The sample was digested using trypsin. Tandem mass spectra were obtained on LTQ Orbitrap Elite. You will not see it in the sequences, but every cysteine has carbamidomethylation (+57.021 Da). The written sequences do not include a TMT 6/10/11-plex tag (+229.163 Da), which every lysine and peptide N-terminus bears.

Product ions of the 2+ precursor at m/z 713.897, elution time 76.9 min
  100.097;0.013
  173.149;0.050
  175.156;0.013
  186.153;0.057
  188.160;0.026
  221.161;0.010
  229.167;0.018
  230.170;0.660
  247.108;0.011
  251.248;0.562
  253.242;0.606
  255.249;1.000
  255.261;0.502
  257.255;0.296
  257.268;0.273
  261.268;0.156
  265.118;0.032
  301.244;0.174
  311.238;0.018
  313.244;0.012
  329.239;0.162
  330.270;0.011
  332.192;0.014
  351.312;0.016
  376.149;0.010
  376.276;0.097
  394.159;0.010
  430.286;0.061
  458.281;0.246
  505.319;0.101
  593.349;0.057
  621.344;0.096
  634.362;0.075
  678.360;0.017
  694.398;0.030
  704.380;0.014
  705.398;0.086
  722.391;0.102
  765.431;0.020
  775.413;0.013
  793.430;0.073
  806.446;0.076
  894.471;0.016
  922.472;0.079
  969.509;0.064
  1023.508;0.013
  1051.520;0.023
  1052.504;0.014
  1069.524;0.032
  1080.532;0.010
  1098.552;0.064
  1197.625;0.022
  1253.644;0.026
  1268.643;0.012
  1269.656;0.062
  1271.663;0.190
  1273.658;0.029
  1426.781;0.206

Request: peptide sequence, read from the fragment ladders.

The precursor sits at m/z 713.897 with charge 2+, so the neutral mass is 1425.779 Da.

y ladder from the C-terminus, baseline water + proton = 19.018:
y1 376.276: +357.258 = K(+229.16)
y2 505.319: +129.043 = E
y3 634.362: +129.043 = E
y4 705.398: +71.036 = A
y5 806.446: +101.048 = T
y6 969.509: +163.063 = Y
y7 1098.552: +129.043 = E
End of the y ladder to MH+: 328.23 = V with the terminal +229.16

b ladder, read from the N-terminal end, beginning with a proton (1.007):
b1 329.239: +328.232 = V with the terminal +229.16
b2 458.281: +129.042 = E
b3 621.344: +163.063 = Y
b4 722.391: +101.047 = T
b5 793.430: +71.039 = A
b6 922.472: +129.042 = E
b7 1051.520: +129.048 = E
What is left from the last b ion to MH+ less water: 357.26 = K(+229.16)

The match is the peptide VEYTAEEK. Its calculated mass is 1425.776 Da.

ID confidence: 0.99
Explained peaks:
mz,ion
230.170,intact tag
458.281,b2
1426.781,p
301.244,a1
329.239,b1
722.391,b4
505.319,y2
376.276,y1
621.344,b3
705.398,y4
922.472,b6
806.446,y5
634.362,y3
793.430,b5
1098.552,y7
969.509,y6
430.286,a2
593.349,a3
694.398,a4
1051.520,b7
765.431,a5
894.471,a6
704.380,b4-H2O
775.413,b5-H2O
376.149,EYT-H2O internal
394.159,EYT internal
1080.532,y7-H2O